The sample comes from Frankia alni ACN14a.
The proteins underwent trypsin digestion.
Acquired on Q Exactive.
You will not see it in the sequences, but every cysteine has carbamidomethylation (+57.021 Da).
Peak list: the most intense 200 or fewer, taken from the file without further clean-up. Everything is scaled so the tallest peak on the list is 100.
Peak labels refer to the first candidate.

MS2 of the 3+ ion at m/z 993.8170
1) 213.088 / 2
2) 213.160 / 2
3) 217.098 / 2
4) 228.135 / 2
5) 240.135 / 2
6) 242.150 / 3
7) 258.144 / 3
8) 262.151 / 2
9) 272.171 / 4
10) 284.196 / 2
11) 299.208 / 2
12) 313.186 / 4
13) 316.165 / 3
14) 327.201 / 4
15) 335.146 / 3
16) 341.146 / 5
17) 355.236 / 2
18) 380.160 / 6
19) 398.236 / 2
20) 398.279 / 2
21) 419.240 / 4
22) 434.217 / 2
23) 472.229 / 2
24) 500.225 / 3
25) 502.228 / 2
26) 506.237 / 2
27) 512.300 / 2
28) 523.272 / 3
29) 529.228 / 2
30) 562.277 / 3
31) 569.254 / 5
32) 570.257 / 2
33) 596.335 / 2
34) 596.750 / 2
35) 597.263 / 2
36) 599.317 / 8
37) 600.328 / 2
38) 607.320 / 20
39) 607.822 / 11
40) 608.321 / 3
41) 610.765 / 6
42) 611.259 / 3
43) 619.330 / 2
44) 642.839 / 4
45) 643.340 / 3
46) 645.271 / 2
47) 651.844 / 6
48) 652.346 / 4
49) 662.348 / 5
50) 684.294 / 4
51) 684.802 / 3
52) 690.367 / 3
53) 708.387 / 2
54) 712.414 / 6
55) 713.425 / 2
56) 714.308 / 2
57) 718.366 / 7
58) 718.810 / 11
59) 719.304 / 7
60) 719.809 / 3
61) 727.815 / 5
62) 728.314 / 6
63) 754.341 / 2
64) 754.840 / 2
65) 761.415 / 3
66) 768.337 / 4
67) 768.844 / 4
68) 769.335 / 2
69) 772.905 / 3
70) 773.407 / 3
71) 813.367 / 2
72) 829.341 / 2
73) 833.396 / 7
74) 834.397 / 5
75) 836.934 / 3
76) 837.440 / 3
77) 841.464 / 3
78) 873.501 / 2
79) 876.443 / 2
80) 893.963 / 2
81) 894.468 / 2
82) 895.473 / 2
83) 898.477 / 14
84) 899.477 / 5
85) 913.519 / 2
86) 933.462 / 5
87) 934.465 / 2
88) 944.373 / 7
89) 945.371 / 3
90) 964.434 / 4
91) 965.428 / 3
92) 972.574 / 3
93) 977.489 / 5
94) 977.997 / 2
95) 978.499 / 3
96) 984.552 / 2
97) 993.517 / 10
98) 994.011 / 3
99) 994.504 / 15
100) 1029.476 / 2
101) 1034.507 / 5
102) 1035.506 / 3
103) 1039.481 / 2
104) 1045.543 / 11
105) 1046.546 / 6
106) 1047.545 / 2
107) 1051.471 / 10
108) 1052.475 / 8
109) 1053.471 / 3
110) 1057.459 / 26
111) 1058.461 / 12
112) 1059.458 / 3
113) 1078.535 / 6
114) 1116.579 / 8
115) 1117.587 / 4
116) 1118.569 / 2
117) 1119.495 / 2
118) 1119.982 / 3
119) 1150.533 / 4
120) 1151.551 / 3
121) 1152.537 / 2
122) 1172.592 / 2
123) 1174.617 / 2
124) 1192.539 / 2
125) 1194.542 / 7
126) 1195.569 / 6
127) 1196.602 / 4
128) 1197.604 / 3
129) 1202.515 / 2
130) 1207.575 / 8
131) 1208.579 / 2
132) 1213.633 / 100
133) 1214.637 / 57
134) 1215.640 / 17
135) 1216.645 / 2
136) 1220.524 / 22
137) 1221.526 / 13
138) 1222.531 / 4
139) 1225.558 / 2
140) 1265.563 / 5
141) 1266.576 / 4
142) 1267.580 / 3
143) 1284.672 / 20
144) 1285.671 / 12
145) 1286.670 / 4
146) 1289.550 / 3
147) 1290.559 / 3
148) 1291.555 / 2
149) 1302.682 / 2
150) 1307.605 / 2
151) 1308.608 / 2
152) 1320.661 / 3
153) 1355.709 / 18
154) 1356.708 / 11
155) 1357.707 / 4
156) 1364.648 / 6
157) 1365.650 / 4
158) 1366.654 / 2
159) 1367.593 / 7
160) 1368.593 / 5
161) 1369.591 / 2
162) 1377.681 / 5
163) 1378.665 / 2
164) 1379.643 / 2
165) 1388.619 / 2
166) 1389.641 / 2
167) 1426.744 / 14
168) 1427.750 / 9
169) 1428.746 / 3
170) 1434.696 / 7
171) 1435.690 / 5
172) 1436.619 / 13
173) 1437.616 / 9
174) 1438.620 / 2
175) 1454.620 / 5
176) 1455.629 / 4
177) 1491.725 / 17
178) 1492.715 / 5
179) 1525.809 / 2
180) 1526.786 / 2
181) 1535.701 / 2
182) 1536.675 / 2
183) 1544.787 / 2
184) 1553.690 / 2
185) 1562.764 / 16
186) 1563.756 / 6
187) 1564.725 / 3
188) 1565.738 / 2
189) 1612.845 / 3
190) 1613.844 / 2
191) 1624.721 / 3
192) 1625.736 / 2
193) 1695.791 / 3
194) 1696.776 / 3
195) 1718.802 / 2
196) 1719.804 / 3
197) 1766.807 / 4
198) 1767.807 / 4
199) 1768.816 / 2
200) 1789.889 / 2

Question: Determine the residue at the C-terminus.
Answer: R, that is, arginine.

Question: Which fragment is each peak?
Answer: 262.151 y2, 512.300 y4, 712.414 y6, 898.477 y8, 1045.543 y9, 523.272 y9++, 1116.579 y10, 1213.633 y11, 607.320 y11++, 1284.672 y12, 642.839 y12++, 1355.709 y13, 1426.744 y14, 1525.809 y15, 1612.845 y16, 500.225 b5, 829.341 b8, 944.373 b9, 1057.459 b10, 529.228 b10++, 1220.524 b11, 610.765 b11++, 1367.593 b12, 684.294 b12++, 1454.620 b13, 727.815 b13++, 1553.690 b14, 1624.721 b15, 1766.807 b17, 1196.602 y11-NH3, 1202.515 b11-H2O, 1436.619 b13-H2O, 718.810 b13-H2O++, 768.337 b14-H2O++, 1225.558 b24-H2O++, 472.229 a5, 240.135 internal AAP, 242.150 internal VAA, 258.144 internal SVA, 313.186 internal VAAA, 316.165 internal PAF, 502.228 internal PAFGE, 607.822 y11++ isotope, 608.321 y11++ 2nd isotope, 643.340 y12++ isotope, 728.314 b13++ isotope, 768.844 b14-H2O++ isotope, 899.477 y8 isotope, 945.371 b9 isotope, 1046.546 y9 isotope, 1047.545 y9 2nd isotope, 1058.461 b10 isotope, 1059.458 b10 2nd isotope, 1117.587 y10 isotope, 1197.604 y11-NH3 isotope, 1214.637 y11 isotope, 1215.640 y11 2nd isotope, 1216.645 y11 3rd isotope, 1221.526 b11 isotope, 1222.531 b11 2nd isotope, 1285.671 y12 isotope, 1286.670 y12 2nd isotope, 1368.593 b12 isotope, 1369.591 b12 2nd isotope, 1427.750 y14 isotope, 1428.746 y14 2nd isotope, 1437.616 b13-H2O isotope, 1438.620 b13-H2O 2nd isotope, 1455.629 b13 isotope, 1613.844 y16 isotope, 1625.736 b15 isotope, 1767.807 b17 isotope, 1768.816 b17 2nd isotope

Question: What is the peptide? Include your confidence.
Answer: GAAYHVDDDLYFSVAAAPAFGEISHLSR
Est. probability: 99%
Likely co-fragmented peptide: VLAAVGTTQAAFEPDQLDVSMNGVQVCR, 3+, precursor 992.83. Ions: 213.160 b2, 284.196 b3, 355.236 b4, 434.217 y3, 562.277 y4, 713.425 b8, 718.366 y6, 1356.708 b14